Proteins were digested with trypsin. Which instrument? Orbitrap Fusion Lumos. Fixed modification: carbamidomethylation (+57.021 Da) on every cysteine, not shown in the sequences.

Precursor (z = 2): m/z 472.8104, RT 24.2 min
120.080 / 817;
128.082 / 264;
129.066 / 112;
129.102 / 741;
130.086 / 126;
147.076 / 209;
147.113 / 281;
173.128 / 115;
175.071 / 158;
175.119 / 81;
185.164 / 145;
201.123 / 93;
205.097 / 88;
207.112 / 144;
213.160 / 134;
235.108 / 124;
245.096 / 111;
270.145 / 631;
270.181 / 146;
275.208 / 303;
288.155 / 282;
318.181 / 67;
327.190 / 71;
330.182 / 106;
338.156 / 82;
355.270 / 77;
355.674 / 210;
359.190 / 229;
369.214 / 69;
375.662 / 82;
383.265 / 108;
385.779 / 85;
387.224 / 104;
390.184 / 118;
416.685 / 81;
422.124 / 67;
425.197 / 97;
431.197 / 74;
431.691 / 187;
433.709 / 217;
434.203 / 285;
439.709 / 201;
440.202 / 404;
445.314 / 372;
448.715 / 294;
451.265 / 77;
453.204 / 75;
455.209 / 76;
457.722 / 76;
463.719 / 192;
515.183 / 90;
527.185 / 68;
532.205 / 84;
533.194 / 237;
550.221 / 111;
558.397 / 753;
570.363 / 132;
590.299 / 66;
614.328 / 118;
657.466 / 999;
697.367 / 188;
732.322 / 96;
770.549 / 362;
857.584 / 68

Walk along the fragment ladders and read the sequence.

Precursor: m/z 472.8104; charge: 2+; neutral mass: 943.606 Da.

The y-ion series, read from the C-terminus, with a start of 19.018 (water plus a proton):
y1 147.113: +128.095 = K
y2 275.208: +128.095 = K
y4 445.314: +170.106 = possibly A + V, or G + L/I (order not shown)
y5 558.397: +113.083 = L/I
y6 657.466: +99.069 = V
y7 770.549: +113.083 = L/I
y8 857.584: +87.035 = S
From the last y ion up to MH+: 87.03 = S

b series, read from the N-terminus, starting from a proton (1.007):
b2 175.071: +174.064 = tentatively S + S
b3 288.155: +113.084 = L/I
b4 387.224: +99.069 = V

Combined: SSLVL[gap 170.106]KK. These steps give only the mass of each gap. Read L as L or I.

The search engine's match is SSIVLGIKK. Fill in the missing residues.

170.106 = GI (calculated 170.106)
The peptide's calculated mass is 943.607 Da.

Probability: 0.99
Annotation: y1-H2O+ = 129.102, y1-NH3+ = 130.086, a2+ = 147.076, y1+ = 147.113, b2+ = 175.071, b3-H2O+ = 270.145, internal VLG = 270.181, y2+ = 275.208, b3+ = 288.155, b4-H2O+ = 369.214, internal IVLG = 383.265, y7++ = 385.779, b4+ = 387.224, y4+ = 445.314, y5+ = 558.397, y6+ = 657.466, y7+ = 770.549, y8+ = 857.584